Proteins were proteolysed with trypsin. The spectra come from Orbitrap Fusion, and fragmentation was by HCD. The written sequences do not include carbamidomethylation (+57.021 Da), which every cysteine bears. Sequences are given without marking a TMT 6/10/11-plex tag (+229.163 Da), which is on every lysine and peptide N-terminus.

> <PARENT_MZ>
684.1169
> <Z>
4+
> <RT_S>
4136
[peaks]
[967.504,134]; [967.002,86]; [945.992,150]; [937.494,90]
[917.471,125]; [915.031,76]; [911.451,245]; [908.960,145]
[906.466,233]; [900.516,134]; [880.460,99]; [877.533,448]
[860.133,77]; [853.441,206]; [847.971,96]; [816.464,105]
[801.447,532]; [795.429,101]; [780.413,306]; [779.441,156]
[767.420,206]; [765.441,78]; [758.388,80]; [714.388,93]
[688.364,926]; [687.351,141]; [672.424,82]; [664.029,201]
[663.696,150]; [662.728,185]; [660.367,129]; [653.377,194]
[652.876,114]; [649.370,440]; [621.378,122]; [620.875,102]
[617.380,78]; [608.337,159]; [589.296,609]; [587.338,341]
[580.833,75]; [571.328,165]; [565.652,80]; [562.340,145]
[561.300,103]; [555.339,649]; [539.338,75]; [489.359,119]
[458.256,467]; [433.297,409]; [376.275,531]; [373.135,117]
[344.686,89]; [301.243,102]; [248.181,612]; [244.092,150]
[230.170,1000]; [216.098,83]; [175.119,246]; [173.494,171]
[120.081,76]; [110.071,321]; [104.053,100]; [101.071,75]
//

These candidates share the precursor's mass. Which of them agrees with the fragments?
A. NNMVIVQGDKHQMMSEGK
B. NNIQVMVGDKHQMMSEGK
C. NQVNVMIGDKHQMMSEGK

A, which is NNMVIVQGDKHQMMSEGK. How many b and y ions does each candidate match? 19 for A, 13 for B and 12 for C.

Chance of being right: 99%
Peak annotations: 101.071: immonium Q; 104.053: immonium M; 110.071: immonium H; 230.170: cleaved tag; 376.275: y1; 433.297: y2; 458.256: b2; 561.300: a3; 562.340: y3; 565.652: b11³⁺; 589.296: b3; 608.337: b12³⁺; 649.370: y4; 660.367: a4; 688.364: b4; 767.420: y9²⁺; 779.441: b10²⁺; 780.413: y5; 801.447: b5; 847.971: b11²⁺; 853.441: y11²⁺; 900.516: b6; 908.960: y12-NH3²⁺; 911.451: y6; 917.471: y12²⁺; 967.002: y13²⁺; 967.504: y13²⁺ iso1